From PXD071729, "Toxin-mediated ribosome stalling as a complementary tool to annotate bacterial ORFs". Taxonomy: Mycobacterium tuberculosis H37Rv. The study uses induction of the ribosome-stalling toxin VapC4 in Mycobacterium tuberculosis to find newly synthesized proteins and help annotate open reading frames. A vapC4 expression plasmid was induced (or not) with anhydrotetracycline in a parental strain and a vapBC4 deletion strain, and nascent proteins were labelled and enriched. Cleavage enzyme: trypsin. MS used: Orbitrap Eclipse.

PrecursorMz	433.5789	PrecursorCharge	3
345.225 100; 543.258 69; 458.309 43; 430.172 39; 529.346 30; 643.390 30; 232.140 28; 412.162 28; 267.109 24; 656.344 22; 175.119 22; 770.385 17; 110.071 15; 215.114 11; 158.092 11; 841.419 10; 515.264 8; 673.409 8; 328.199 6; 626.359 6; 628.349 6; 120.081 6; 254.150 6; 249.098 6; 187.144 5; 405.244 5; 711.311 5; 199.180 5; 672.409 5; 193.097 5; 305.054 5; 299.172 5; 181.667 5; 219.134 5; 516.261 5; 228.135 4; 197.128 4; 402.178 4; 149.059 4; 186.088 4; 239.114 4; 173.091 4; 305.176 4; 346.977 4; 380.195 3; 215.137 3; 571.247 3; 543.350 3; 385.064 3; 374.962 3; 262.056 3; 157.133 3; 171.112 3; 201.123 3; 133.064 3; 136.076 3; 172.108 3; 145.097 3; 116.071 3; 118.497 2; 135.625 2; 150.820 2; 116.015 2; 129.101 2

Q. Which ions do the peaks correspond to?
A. 175.119 (y_1 +R) | 232.140 (y_2 +G) | 345.225 (y_3 +I) | 458.309 (y_4 +L) | 529.346 (y_5 +A) | 643.390 (y_6 +N) | 267.109 (b_2 +HE) | 430.172 (b_3 +Y) | 543.258 (b_4 +L) | 656.344 (b_5 +L) | 770.385 (b_6 +N) | 841.419 (b_7 +A) | 158.092 (y_1-NH3) | 215.114 (y_2-NH3) | 328.199 (y_3-NH3) | 626.359 (y_6-NH3) | 249.098 (b_2-H2O) | 412.162 (b_3-H2O) | 239.114 (a_2) | 402.178 (a_3) | 515.264 (a_4) | 628.349 (a_5) | 171.112 (int IG) | 186.088 (int NA) | 228.135 (int LN) | 299.172 (int LNA) | 110.071 (Imm-H) | 136.076 (Imm-Y)

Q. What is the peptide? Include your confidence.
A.
- HEYLLNALIGR (firm)

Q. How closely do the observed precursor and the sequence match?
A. The m/z should be 433.5787 in theory, so the error is +0.5 ppm.

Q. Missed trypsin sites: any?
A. Missed sites: 0.

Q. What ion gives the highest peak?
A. m/z 345.225: y_3, the last 3 residues (IGR), charge 1+.

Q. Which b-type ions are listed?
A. b2, b3, b4, b5, b6 and b7.